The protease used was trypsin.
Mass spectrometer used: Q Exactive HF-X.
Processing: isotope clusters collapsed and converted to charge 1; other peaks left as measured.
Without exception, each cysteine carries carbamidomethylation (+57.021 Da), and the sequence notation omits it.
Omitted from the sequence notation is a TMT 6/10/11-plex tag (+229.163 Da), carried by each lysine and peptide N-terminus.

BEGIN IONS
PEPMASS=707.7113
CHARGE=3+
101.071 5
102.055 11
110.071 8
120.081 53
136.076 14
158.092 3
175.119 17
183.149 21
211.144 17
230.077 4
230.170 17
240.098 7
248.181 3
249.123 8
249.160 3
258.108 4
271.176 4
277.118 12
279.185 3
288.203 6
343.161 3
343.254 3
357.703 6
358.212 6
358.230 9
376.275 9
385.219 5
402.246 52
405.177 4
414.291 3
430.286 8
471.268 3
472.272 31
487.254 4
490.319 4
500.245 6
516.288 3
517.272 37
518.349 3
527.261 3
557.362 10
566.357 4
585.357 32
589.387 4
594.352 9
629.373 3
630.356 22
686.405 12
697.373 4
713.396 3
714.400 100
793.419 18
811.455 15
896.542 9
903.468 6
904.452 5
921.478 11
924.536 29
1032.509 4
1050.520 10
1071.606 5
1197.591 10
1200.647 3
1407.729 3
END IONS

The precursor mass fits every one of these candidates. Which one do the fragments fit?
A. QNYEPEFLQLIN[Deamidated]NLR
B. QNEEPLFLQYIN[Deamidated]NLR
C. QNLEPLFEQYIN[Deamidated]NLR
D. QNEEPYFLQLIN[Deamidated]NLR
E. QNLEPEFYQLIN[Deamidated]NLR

Candidate C, QNLEPLFEQYIN[Deamidated]NLR. The matched b and y ions number 7 for A, 10 for B, 18 for C, 7 for D and 11 for E.

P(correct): 0.99
Annotation:
| m/z | ion |
|---|---|
| 101.071 | imm(Q) |
| 102.055 | imm(E) |
| 120.081 | imm(F) |
| 136.076 | imm(Y) |
| 158.092 | y1-NH3 |
| 175.119 | y1 |
| 183.149 | PL-CO internal |
| 211.144 | PL internal |
| 230.077 | N[Deamidated]N internal |
| 230.170 | tag ion |
| 240.098 | EQ-H2O internal |
| 249.123 | FE-CO internal |
| 258.108 | EQ internal |
| 271.176 | y2-NH3 |
| 277.118 | FE internal |
| 288.203 | y2 |
| 343.161 | IN[Deamidated]N internal |
| 358.212 | PLF internal |
| 358.230 | b1 |
| 385.219 | y3-NH3 |
| 402.246 | y3 |
| 405.177 | FEQ internal |
| 472.272 | b2 |
| 487.254 | EPLF internal |
| 500.245 | y4-NH3 |
| 517.272 | y4 |
| 557.362 | a3 |
| 585.357 | b3 |
| 630.356 | y5 |
| 686.405 | a4 |
| 697.373 | b4-NH3 |
| 714.400 | b4 |
| 793.419 | y6 |
| 811.455 | b5 |
| 896.542 | a6 |
| 904.452 | y7-NH3 |
| 921.478 | y7 |
| 924.536 | b6 |
| 1032.509 | y8-H2O |
| 1050.520 | y8 |
| 1071.606 | b7 |
| 1197.591 | y9 |
| 1200.647 | b8 |
| 1407.729 | y11 |